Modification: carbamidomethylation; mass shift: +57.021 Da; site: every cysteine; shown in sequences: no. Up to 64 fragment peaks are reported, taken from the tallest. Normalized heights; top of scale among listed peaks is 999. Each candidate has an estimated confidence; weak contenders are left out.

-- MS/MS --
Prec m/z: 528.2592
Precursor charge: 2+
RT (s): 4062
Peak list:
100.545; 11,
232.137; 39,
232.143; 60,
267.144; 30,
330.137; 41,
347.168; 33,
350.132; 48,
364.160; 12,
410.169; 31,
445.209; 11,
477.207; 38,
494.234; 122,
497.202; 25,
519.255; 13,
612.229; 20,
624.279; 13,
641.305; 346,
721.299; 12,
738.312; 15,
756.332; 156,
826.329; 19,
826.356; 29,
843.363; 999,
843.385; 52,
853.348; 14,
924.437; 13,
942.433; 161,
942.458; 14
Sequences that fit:
1. LVSDFFDGR (0.99)
Mods: none
Chemical formula: C48H70N12O15
Theoretical neutral mass: 1054.5084 Da
Precursor mass error: -4.3 ppm
Share of listed intensity explained: 84%
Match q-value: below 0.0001
Protein: Ribosome-associated molecular chaperone sks2 (sks2, Q10284)
Protein positions: 351-359
Species: Schizosaccharomyces pombe
Order not fixed by the main ion series: G8-R9
Explained peaks: 232.143 -> y2; 347.168 -> y3; 494.234 -> y4; 641.305 -> y5; 756.332 -> y6; 843.363 -> y7; 942.433 -> y8; 477.207 -> y4-NH3; 624.279 -> y5-NH3; 519.255 -> precursor-H2O++; 410.169 -> DFF internal; 497.202 -> SDFF internal

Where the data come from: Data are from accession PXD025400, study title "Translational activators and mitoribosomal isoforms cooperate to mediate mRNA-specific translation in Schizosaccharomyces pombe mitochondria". Sample organism: Schizosaccharomyces pombe 927. Digestion was done with trypsin. MS used: timsTOF Pro.